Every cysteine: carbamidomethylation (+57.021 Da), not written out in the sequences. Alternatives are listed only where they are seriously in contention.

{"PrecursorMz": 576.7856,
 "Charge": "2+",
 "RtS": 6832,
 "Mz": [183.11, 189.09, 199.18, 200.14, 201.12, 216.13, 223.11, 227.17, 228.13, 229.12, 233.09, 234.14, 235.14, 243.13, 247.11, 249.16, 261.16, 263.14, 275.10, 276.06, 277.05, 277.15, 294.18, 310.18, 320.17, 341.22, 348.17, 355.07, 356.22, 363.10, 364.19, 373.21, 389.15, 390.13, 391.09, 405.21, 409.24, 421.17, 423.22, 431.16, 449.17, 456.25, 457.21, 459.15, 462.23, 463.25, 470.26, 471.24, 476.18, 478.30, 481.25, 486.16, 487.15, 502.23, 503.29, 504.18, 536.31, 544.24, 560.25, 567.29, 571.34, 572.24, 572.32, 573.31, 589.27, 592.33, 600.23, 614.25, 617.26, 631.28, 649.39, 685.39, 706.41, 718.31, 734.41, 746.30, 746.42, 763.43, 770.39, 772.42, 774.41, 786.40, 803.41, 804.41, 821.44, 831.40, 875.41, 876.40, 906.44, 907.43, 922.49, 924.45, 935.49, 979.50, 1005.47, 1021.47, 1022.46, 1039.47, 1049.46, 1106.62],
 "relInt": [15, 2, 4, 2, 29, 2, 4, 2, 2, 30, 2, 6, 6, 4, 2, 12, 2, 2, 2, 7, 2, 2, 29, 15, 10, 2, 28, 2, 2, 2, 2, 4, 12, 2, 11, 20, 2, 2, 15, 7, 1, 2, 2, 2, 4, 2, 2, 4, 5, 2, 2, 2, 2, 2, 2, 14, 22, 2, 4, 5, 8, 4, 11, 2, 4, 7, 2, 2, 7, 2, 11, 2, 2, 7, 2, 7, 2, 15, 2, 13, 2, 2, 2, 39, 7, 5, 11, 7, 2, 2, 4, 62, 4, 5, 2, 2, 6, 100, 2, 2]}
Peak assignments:
1039.47	y8
924.45	y7
229.12	b2
294.18	y2
201.12	a2
536.31	y4
405.21	y3-H2O
423.22	y3
504.18	b4
389.15	b3
391.09	int(DCN[+0.9840])
649.39	y5
276.06	int(DC)
617.26	b5
476.18	a4
199.18	int(LL-CO)
589.27	a5
243.13	int(LE)
356.22	int(LLE)
502.23	int(CN[+0.9840]LL)
600.23	b5-NH3
907.43	y7-NH3
503.29	int(LLEF)
487.15	b4-NH3
277.15	y2-NH3
227.17	int(LL)
906.44	y7-H2O
1021.47	y8-H2O
486.16	b4-H2O
Interpretation: IDCN[+0.9840]LLEFK
Confidence: 0.99
Cleavages seen: 7 of 8 | From protein: V-type proton ATPase subunit C 1 (ATP6V1C1, P21283) | Order taken from the database: F8-K9

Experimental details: organism=Homo sapiens. Sample details: run type: fraction series; material: cell lysate tryptic digest; method: 2D SCX-RP UHPLC-MS/MS, long gradients; fraction: SCX 10 mM salt step. Proteins were cut into peptides with trypsin. Spectra were acquired by HCD fragmentation.